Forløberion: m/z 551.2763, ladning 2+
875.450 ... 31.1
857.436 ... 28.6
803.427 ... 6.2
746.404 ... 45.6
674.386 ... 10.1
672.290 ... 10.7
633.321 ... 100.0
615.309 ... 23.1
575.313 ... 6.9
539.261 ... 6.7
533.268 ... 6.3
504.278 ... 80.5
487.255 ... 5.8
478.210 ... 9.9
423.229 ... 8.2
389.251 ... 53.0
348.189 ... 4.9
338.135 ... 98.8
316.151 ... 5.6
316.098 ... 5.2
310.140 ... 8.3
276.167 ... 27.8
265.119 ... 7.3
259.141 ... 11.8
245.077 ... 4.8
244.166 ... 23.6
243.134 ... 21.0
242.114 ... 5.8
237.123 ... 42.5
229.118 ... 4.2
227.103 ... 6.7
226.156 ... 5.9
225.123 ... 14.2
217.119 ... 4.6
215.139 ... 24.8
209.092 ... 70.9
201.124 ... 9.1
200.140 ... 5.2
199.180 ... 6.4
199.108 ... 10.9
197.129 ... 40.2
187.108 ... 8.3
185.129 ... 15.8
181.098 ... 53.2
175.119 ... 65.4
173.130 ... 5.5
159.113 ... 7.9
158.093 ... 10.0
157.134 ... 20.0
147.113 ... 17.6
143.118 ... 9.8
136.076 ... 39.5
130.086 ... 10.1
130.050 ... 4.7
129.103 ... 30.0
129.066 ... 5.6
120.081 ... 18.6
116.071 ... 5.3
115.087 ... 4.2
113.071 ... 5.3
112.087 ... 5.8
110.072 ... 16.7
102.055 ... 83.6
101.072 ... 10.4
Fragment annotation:
- y1, 175.119
- y2, 276.167
- y3, 389.251
- y4, 504.278
- y5, 633.321
- y6, 746.404
- y7, 875.450
- b2, 227.103
- y1-NH3, 158.093
- y2-NH3, 259.141
- y4-NH3, 487.255
- y5-H2O, 615.309
- y7-H2O, 857.436
- b2-H2O, 209.092
- b3-H2O, 338.135
- a1, 102.055
- a2, 199.108
- int LT-H2O, 197.129
- int DL-CO, 201.124
- int LT, 215.139
- int EL-H2O, 225.123
- int DL, 229.118
- int EL, 243.134
- int ED, 245.077
- immonium R-NH3, 112.087
Best hit: EPELEDLTR, probability 99%
Modifications: none; Chemical formula: C46H76N12O19; Theoretical neutral mass: 1100.5350 Da; Precursor error: +2.8 ppm; Matched intensity: 65%; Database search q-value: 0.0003; Protein's organism: Homo sapiens; Measured neutral mass: 1100.538 Da; Order not fixed by the main ion series: E1-P2

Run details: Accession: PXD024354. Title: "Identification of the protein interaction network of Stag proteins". Derived from Homo sapiens. The sample: strain: HCT116 RAD21-mAID-mClover OsTIR1; material: chromatin-bound protein immunoprecipitate. The proteins had been digested by trypsin. Mass spectrometer: Q Exactive. Processing: isotope clusters collapsed and converted to charge 1; other peaks left as measured.